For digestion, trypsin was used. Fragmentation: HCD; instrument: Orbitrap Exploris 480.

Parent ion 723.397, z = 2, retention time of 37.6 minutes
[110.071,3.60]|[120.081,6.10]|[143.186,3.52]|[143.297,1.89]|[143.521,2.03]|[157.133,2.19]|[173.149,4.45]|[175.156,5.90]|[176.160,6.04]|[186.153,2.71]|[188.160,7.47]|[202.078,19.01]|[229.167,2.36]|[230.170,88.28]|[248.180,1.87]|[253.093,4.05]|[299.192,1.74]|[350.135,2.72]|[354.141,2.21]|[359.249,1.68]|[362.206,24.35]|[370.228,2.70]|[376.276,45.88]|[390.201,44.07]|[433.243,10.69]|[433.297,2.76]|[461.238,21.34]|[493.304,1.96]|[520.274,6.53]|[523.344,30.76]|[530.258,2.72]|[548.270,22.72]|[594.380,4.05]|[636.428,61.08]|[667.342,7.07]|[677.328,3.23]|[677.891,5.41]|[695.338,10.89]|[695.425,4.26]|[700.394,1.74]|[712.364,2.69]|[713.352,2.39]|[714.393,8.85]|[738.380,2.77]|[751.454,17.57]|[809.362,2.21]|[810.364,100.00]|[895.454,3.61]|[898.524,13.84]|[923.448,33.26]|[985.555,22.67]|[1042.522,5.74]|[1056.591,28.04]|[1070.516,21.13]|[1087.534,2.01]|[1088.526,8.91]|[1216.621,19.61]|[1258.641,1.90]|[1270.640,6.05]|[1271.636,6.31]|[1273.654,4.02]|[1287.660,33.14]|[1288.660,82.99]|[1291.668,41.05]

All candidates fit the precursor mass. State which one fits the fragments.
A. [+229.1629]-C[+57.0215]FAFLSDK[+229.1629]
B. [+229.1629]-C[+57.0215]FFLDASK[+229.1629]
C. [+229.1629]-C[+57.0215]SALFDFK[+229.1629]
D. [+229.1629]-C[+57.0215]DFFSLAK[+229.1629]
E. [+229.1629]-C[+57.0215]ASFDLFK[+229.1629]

E
The counts of b and y ions that match are 4 for A, 4 for B, 8 for C, 4 for D and 14 for E.

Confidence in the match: almost certain, 99%
Annotated peaks: b5 (810.364) | intact tag (230.170) | y3 (636.428) | y1 (376.276) | b1 (390.201) | b6 (923.448) | y2 (523.344) | y7 (1056.591) | a1 (362.206) | b3 (548.270) | y6 (985.555) | b2 (461.238) | b7 (1070.516) | y4 (751.454) | y5 (898.524) | b4 (695.338) | a2 (433.243) | p-H2O++ (714.393) | a4 (667.342) | a3 (520.274) | F immonium (120.081) | a7 (1042.522) | a6 (895.454) | b4-H2O (677.328) | SFD internal (350.135) | b3-H2O (530.258) | y1-NH3 (359.249)